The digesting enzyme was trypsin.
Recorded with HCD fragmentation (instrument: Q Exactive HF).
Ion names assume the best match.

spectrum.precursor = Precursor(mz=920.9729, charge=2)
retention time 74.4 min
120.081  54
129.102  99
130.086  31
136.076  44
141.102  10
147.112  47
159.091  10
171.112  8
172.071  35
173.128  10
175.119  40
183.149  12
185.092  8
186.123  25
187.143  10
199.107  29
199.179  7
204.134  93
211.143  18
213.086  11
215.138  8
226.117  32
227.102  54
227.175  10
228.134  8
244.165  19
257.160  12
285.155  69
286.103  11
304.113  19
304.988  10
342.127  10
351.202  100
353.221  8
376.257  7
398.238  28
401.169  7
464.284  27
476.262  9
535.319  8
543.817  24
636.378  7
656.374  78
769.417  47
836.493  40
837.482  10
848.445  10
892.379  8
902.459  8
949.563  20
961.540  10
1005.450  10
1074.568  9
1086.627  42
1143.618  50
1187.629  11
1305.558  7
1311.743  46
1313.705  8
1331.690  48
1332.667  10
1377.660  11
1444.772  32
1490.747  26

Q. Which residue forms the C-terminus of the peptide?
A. Lysine, i.e. K.

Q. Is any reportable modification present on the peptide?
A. Negative.

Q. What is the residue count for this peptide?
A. Residue count: 17.

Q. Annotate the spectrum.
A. 120.081 [immonium F]; 129.102 [y1-H2O]; 130.086 [y1-NH3]; 147.112 [y1]; 185.092 [int(DP-CO)]; 186.123 [y2-H2O]; 187.143 [int(LT-CO)]; 199.107 [int(PE-CO)]; 204.134 [y2]; 213.086 [int(DP)]; 215.138 [int(LT)]; 226.117 [int(PQ)]; 227.102 [int(PE)]; 286.103 [b3-H2O]; 304.113 [b3]; 342.127 [int(DPE)]; 351.202 [y3]; 401.169 [b4]; 464.284 [y4]; 476.262 [int(PQHL)]; 535.319 [y5]; 543.817 [y10²⁺]; 636.378 [y6]; 656.374 [y12²⁺]; 769.417 [y14²⁺]; 836.493 [y8]; 892.379 [b8]; 949.563 [y9]; 1005.450 [b9]; 1086.627 [y10]; 1311.743 [y12]; 1377.660 [b13]; 1490.747 [b14]

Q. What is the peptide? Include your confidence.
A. TSDPEPQHLSLTALFGK
P(correct): 0.99

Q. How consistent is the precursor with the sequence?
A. From the calculated m/z, 920.9756, an error of -2.9 ppm follows.

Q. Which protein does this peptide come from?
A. mRNA-decapping enzyme 1B (Dcp1b, Q3U564), residues 216 to 232.

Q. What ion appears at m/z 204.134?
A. That's y2 at m/z 204.134, in other words the last 2 residues (GK), charge 1+.